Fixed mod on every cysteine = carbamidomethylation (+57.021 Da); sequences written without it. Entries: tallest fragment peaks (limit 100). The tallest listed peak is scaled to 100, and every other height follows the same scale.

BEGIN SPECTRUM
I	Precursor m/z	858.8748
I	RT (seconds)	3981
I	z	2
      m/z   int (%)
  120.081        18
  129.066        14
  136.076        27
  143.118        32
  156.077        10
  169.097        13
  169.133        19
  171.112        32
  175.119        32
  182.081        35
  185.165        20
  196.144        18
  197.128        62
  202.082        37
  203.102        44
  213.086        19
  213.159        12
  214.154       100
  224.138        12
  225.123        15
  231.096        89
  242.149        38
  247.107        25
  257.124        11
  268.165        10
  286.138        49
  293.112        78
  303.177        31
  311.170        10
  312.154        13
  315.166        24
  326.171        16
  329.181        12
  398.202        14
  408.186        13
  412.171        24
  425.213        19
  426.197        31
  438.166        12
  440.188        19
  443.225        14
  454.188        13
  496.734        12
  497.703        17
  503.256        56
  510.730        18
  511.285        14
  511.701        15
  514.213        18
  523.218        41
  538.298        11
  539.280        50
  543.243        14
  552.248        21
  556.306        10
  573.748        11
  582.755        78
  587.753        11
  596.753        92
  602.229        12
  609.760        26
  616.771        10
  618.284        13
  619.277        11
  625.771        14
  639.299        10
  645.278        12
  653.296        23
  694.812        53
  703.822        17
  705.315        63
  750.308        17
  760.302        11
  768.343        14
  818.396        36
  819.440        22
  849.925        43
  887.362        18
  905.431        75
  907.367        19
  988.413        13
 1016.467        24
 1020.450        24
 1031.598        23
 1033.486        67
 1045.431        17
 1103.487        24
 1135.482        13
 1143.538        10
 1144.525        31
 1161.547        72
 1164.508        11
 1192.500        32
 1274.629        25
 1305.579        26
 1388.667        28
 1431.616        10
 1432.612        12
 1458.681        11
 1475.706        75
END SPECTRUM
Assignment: VADPDHDHTGFLTEY, very high, 99%
Modifications: none; Theoretical neutral mass: 1715.7427 Da; Precursor mass error: -4.5 ppm; Measured neutral mass: 1715.735 Da; Cleavage: one end was not made by the enzyme; Residues the ladder does not order: V1-A2, P4-D7
Assignments:
182.081 → y(1) +Y
412.171 → y(3) +TE
1431.616 → y(12)
171.112 → b(2) +VA
286.138 → b(3) +D
750.308 → b(7)
887.362 → b(8) +H
988.413 → b(9) +T
1045.431 → b(10) +G
523.218 → b(10)^2
1192.500 → b(11) +F
596.753 → b(11)^2
1305.579 → b(12) +L
653.296 → b(12)^2
703.822 → b(13)^2 +T
768.343 → b(14)^2 +E
293.112 → y(2)-H2O
514.213 → b(10)-H2O^2
587.753 → b(11)-H2O^2
694.812 → b(13)-H2O^2
143.118 → a(2)
1164.508 → a(11)
602.229 → int PDHDH
120.081 → immonium F
136.076 → immonium Y
1432.612 → y(12) 13C

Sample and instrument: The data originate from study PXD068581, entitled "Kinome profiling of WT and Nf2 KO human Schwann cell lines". The sample was taken from Homo sapiens. Experimental condition: strain: hTERT ipn02.3 2lambda Schwann cell line; material: cultured Schwann cells; genotype: NF2 knockout; clone: NF2 knockout clone 3; medium: DMEM with 10% fetal bovine serum; extract: multiplexed kinase inhibitor bead (MIB) enrichment. The digestion used trypsin. Fragment spectra were generated by HCD and measured on Q Exactive HF.